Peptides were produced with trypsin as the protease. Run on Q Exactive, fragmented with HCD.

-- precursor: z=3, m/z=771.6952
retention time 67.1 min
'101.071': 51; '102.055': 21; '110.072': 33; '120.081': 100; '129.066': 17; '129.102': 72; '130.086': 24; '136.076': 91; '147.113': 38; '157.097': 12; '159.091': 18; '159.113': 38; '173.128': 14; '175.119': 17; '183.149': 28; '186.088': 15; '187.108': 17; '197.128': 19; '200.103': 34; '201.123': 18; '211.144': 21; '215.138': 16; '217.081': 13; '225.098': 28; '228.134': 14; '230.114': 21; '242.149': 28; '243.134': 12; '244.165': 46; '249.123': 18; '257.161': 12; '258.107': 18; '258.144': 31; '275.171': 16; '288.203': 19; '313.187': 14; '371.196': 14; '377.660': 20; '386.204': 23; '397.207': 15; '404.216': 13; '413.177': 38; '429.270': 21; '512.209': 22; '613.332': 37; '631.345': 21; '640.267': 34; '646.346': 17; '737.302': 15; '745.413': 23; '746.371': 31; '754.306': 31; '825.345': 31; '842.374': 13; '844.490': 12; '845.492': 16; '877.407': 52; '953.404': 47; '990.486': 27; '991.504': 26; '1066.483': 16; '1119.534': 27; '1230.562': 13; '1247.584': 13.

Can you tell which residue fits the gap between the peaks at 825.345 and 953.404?
Measured gap 128.059 versus residue mass 128.059: a match to glutamine (Q).

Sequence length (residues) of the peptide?
The peptide is 20 residues long.

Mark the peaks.
y1 at 147.113, y2 at 275.171, y3 at 404.216, y5 at 631.345, y6 at 746.371, y7 at 877.407, y8 at 990.486, y9 at 1119.534, y10 at 1247.584, b2 at 225.098, b5 at 512.209, b6 at 640.267, b7 at 754.306, b7^2+ at 377.660, b8 at 825.345, b8^2+ at 413.177, b9 at 953.404, b10 at 1066.483, y1-18 at 129.102, y1-17 at 130.086, y2-18 at 257.161, y2-17 at 258.144, y3-18 at 386.204, y5-18 at 613.332, y10-17 at 1230.562, internal AQL at 313.187, imm. Q at 101.071, imm. E at 102.055, imm. H at 110.072

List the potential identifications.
{"SHSEAQNAQLQEIMDNLEQK": 0.99}

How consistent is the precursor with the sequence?
Expected m/z 771.6974; deviation -2.8 ppm.

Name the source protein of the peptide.
Huntingtin interacting protein 1 (Hip1, Q8MQJ8), residues 587 to 606.